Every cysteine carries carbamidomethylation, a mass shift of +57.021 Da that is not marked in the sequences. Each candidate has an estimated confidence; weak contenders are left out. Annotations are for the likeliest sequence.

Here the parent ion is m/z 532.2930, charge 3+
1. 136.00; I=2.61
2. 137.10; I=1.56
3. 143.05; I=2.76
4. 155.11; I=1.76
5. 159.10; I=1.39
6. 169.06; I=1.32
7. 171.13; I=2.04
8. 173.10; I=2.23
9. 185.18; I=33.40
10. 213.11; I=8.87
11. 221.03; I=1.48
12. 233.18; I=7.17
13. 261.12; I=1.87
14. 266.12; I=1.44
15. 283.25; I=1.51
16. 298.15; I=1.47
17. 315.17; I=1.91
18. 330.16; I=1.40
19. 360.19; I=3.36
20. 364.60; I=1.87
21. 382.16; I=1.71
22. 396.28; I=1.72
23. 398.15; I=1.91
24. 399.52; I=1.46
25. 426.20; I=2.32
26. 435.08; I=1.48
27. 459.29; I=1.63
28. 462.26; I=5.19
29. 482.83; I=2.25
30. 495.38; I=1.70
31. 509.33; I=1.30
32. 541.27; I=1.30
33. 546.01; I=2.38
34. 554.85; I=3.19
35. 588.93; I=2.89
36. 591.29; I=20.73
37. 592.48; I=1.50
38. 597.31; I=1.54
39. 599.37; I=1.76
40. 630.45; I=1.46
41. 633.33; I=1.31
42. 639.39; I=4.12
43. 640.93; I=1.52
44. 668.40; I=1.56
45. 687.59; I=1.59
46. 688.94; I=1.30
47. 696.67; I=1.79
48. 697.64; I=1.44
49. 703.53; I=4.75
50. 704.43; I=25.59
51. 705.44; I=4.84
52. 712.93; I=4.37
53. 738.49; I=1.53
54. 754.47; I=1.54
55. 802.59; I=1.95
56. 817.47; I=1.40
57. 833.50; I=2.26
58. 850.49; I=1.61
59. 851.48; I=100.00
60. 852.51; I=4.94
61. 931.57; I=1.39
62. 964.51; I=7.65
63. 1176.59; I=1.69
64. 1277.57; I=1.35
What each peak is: a_2 = 143.05, b_2 = 171.13, y_11²⁺ = 588.93, b_12-H2O²⁺ = 591.29, y_12²⁺ = 639.39, y_6 = 703.53, y_13²⁺ = 712.93
Suggested sequence: VAFTGSTEVGHLIQK[+8.0142]
Posterior probability: 99%
Modified residues: a heavy SILAC label on K15
Elemental formula: C65[13C]6H115N17[15N]2O22
Precursor error: -2.2 ppm
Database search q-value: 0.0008
Protein: Aldehyde dehydrogenase X, mitochondrial (ALDH1B1, P30837)
Taxon: Homo sapiens
Neutral mass: 1593.857 Da

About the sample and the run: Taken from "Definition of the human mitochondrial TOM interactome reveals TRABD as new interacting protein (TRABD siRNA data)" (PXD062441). The sample was obtained from Homo sapiens. Sample conditions: strain: HEK293 Flp-In T-REx; material: whole cell lysate; medium: SILAC DMEM high glucose with 10% dialyzed FBS; time: 72 h after siRNA transfection; silac mix: TRABD siRNA versus non-targeting siRNA. The protease here was trypsin. Fragmentation by HCD; spectra measured on Orbitrap Ascend. Fragment masses are of low resolution, good to about 0.5 m/z.